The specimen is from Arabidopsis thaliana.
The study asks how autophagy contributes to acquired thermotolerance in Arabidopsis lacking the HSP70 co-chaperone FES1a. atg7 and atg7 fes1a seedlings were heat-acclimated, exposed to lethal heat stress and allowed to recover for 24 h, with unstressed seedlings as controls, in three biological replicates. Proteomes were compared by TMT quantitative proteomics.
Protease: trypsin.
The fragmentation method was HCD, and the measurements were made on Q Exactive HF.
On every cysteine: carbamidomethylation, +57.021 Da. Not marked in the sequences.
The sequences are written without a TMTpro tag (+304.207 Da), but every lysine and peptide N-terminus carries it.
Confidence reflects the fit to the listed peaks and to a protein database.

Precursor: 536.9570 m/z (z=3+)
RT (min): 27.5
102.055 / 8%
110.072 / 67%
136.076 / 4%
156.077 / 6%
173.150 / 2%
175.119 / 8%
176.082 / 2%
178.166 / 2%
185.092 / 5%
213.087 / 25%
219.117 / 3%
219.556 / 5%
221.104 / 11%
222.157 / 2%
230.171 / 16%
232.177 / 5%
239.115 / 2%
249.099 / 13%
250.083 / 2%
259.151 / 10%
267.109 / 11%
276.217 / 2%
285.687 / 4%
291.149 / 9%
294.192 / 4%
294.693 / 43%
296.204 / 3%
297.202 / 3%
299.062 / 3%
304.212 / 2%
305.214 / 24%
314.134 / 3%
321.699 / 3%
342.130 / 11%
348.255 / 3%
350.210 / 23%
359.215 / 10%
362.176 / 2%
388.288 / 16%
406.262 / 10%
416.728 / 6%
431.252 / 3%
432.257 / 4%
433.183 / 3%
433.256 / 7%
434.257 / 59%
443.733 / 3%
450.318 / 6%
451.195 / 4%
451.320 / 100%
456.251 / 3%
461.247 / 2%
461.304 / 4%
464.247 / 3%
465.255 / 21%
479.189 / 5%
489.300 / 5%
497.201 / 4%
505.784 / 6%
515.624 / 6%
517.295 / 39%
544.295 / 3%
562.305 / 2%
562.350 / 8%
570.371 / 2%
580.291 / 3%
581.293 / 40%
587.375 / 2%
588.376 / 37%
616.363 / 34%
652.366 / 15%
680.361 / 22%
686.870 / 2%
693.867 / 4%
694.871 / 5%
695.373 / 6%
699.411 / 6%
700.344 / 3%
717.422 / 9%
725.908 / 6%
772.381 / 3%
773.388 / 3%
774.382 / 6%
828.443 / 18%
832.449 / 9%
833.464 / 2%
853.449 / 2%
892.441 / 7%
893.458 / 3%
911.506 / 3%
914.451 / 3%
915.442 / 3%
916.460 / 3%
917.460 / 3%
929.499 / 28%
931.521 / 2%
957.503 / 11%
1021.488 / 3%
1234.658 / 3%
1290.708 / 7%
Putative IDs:
#1 EM(ox)VPDEHK 99%
Molecular formula: C57[13C]14H115N13[15N]4O22S
Share of listed intensity explained: 72%
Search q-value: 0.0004
Observed mass: 1607.849 Da
Stretches of unproven order: none
Fragment ions:
immonium E 102.055
immonium H 110.072
internal PD-CO 185.092
internal PD 213.087
internal EH-CO 239.115
internal EH-H2O 249.099
internal EH 267.109
y2 2+ 294.693
whole tag 305.214
internal PDE 342.130
y3-H2O 2+ 350.210
y3 2+ 359.215
a1 406.262
y4 2+ 416.728
b1 434.257
y1 451.320
y5-H2O 2+ 456.251
y5 2+ 465.255
internal PDEH 479.189
y6-H2O 2+ 505.784
precursor-CH4SO 3+ 515.624
b2-CH4SO 517.295
y2-H2O 570.371
b2 581.293
y2 588.376
b3-CH4SO 616.363
a3 652.366
b3 680.361
y3-H2O 699.411
y3 717.422
b5-CH4SO 828.443
y4 832.449
b5 892.441
y5 929.499
b6 1021.488